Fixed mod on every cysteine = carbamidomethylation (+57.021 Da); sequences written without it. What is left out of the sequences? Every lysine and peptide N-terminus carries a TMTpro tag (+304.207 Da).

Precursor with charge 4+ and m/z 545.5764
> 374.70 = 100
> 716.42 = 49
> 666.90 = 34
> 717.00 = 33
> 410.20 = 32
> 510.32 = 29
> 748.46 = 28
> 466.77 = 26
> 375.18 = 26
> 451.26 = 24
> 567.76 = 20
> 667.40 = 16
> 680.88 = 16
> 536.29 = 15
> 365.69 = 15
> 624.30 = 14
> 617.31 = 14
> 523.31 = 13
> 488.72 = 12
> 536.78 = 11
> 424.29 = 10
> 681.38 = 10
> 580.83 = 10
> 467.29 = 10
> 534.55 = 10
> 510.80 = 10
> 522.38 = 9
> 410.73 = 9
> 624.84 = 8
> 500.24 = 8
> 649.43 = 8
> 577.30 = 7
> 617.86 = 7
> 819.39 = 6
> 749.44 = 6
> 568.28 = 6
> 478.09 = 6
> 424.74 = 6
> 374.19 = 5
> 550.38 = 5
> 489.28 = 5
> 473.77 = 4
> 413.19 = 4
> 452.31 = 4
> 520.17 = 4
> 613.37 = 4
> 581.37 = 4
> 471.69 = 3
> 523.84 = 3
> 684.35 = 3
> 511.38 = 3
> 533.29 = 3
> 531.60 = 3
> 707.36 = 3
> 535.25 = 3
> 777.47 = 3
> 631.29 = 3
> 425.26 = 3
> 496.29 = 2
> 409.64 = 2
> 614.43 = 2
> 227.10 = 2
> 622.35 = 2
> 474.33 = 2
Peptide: SGVTVAISDVVVPEAK (secure, 99%)
Calculated mass: 2178.2757 Da; Mass error: +0.4 ppm; Share of listed intensity explained: 55%; Bonds covered: 9 of 15; Protein: DNA-directed RNA polymerase subunit beta' (rpoC, A0ABY3WDV2); Location: 727-742; Organism: Streptomyces formicae; Observed mass: 2178.276 Da; Residues whose order the peaks leave open: S1-T4, V5-A6, V12-E14
What each peak is:
ion	m/z
y4(2+) or b5(2+)	374.70
b6(2+)	410.20
y5(2+)	424.29
y1	451.26
y1 isotope	452.31
b8(2+)	510.32
y2	522.38
y7(2+)	523.31
b9(2+)	567.76
y8(2+)	580.83
b10(2+)	617.31
y9(2+)	624.30
b4	649.43
b11(2+)	666.90
y10(2+)	680.88
y11(2+) or b12(2+)	716.42
y4 or b5	748.46
b6	819.39

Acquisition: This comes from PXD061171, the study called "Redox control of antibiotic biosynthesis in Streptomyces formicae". Sampled organism(s): Streptomyces formicae. Experimental condition: material: whole-cell biomass; medium: SFM agar; time: 5 days growth. Proteins were digested with trypsin. Which instrument and fragmentation? Orbitrap Eclipse and CID. Fragments were measured at unit resolution, so match them within 0.5 m/z.